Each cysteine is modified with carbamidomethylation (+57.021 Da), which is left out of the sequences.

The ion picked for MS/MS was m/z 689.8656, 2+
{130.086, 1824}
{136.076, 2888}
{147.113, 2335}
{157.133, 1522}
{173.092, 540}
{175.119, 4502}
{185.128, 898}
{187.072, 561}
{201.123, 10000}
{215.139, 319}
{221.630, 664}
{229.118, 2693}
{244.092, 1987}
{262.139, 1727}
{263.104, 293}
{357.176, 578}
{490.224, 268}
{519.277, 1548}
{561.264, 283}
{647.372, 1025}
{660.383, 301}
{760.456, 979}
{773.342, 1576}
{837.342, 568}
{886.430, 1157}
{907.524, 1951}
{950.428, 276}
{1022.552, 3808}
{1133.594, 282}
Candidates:
1. DLQN[Deamidated]FLKKEN[Deamidated]K (firm)
PTMs: deamidation on N4 and deamidation on N10; Error: +1.9 ppm; Matched intensity: 65%; Bonds covered: 8 of 10; Protein: Protein S100-A9 (S100A9, P06702); Location: 44-54; Precursor neutral mass: 1377.717 Da; Residues the ladder does not order: D1-L2, K8-E9
Peak labels:
mz,ion
147.11,y1
262.14,y2
519.28,y4
647.37,y5
760.46,y6
907.52,y7
1022.55,y8
229.12,b2
357.18,b3
130.09,y1-NH3
201.12,a2
244.09,internal-QN[Deamidated]
263.10,internal-N[Deamidated]F

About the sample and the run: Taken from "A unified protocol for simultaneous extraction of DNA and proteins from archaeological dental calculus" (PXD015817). The biological source of the sample is Homo sapiens. Cleavage enzyme: trypsin. The spectra were recorded on Q Exactive.